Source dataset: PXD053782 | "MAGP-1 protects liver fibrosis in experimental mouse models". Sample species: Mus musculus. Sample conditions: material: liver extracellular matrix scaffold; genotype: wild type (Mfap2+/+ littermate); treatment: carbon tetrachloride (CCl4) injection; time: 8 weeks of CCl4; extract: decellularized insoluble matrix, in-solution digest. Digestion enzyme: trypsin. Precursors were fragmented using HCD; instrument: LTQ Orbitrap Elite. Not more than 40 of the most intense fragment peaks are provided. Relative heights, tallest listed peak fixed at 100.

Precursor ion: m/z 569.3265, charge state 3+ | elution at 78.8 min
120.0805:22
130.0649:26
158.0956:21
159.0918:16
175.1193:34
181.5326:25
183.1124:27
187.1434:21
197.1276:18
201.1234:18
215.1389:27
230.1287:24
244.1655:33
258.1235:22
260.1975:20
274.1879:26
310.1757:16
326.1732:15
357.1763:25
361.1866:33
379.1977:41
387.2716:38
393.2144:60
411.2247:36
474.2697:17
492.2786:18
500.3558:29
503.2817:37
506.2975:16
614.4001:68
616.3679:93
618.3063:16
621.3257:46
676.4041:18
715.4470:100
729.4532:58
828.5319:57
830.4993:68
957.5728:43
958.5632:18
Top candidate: WAPPPSIELTNLLVR [0.99]
Modified residues: none
Chemical formula: C80H128N20O21
Theoretical neutral mass: 1704.9563 Da
Precursor mass error: +0.8 ppm
Intensity explained: 44%
Protein: Fibronectin (Fn1, P11276)
Residues: 1377-1391
Protein's organism: Mus musculus
Measured neutral mass: 1704.958 Da
Order taken from the database: W1-A2, P4-I7
Peak annotations:
120.0805:22 ?
130.0649:26 ?
158.0956:21 ?
159.0918:16 immonium W
175.1193:34 y1
181.5326:25 ?
183.1124:27 ?
187.1434:21 ?
197.1276:18 ?
201.1234:18 ?
215.1389:27 ?
230.1287:24 a2
244.1655:33 ?
258.1235:22 b2
260.1975:20 ?
274.1879:26 y2
310.1757:16 ?
326.1732:15 ?
357.1763:25 ?
361.1866:33 ?
379.1977:41 PPPS internal
387.2716:38 y3
393.2144:60 ?
411.2247:36 ?
474.2697:17 ?
492.2786:18 PPPSI internal
500.3558:29 y4
503.2817:37 ?
506.2975:16 ?
614.4001:68 y5
616.3679:93 ?
618.3063:16 b6-H2O
621.3257:46 PPPSIE internal
676.4041:18 y12²⁺
715.4470:100 y6
729.4532:58 ?
828.5319:57 y7
830.4993:68 ?
957.5728:43 y8
958.5632:18 ?